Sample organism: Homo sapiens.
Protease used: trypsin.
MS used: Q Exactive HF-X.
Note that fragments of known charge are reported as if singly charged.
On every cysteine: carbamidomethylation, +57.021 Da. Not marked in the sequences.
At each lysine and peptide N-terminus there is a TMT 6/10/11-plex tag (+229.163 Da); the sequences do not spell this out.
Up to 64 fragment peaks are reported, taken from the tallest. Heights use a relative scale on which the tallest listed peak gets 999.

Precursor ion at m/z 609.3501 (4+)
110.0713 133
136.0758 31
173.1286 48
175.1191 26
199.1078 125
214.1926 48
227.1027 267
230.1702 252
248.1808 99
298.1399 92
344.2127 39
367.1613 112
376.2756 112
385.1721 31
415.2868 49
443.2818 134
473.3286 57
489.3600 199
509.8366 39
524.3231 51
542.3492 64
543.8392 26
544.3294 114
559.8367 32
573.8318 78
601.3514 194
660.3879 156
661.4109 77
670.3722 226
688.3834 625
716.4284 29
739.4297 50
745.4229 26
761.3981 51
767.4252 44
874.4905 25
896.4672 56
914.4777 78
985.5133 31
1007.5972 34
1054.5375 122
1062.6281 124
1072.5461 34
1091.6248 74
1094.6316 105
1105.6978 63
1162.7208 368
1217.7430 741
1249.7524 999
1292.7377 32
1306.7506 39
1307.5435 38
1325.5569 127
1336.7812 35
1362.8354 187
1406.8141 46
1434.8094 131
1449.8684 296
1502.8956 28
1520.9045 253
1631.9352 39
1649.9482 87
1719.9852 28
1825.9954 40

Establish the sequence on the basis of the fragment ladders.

The precursor m/z of 609.3501 at charge 4+ translates to a neutral mass of 2433.371 Da.

Reading from the C-terminal end, the y series starts at water plus a proton (19.018):
y1 376.2756: +357.2578 = K(+229.16)
y2 489.3600: +113.0844 = L/I
y4 661.4109: +172.0509 = possibly D + G (order not shown)
y6 1105.6978: +444.2869 = possibly K(+229.16) + S (order not shown)
y7 1162.7208: +57.0230 = G
y8 1249.7524: +87.0316 = S
y9 1362.8354: +113.0830 = L/I
y10 1449.8684: +87.0330 = S
y11 1520.9045: +71.0361 = A
y12 1649.9482: +129.0437 = E
End of the y ladder to MH+: 784.43 = an unassigned stretch

b ladder (N-terminus first), start = proton (1.007):
b? 344.2127: +343.2054 = a gap consistent with N, or G + G, after taking off the terminal +229.16
b? 443.2818: +99.0691 = V
b? 544.3294: +101.0476 = T
b? 601.3514: +57.0220 = G
b? 688.3834: +87.0320 = S
b? 914.4777: +226.0943 = possibly E + P (order not shown)
b? 985.5133: +71.0356 = A
b? 1072.5461: +87.0328 = S

Given the precursor mass, the b ion at 688.3834 and the y ion at 1649.9482 break bonds that are 97.05 apart: P

Sequence with mass gaps: [343.2054]VTGSPEASLSG[444.2869][172.0509]LK. Leu and Ile weigh the same, so both are written L.

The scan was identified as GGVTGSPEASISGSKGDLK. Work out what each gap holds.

343.2054 = [TMT6plex]-GG (calculated 343.206)
444.2869 = SK[TMT6plex] (calculated 444.290)
172.0509 = GD (calculated 172.048)
Calculated mass 2433.368 Da; observed 2433.371 Da.

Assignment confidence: 0.99
Annotated peaks:
- y8, 1249.75
- b6, 688.38
- y7, 1162.72
- y10, 1449.87
- internal-PE, 227.10
- y11, 1520.90
- intact tag, 230.17
- b6-H2O, 670.37
- y2, 489.36
- b5, 601.35
- y9, 1362.84
- a6, 660.39
- b3, 443.28
- internal-PE-CO, 199.11
- b10-H2O, 1054.54
- b4, 544.33
- y1, 376.28
- internal-PEA, 298.14
- y12, 1649.95
- b8, 914.48
- y4, 661.41
- y6, 1105.70
- b8-H2O, 896.47
- a3, 415.29
- b7-H2O, 767.43
- y5^2+, 509.84
- y12-H2O, 1631.94
- b2, 344.21
- b10, 1072.55
- b9, 985.51
- internal-SPEA, 385.17
- y10-H2O^2+, 716.43
- y11-H2O, 1502.90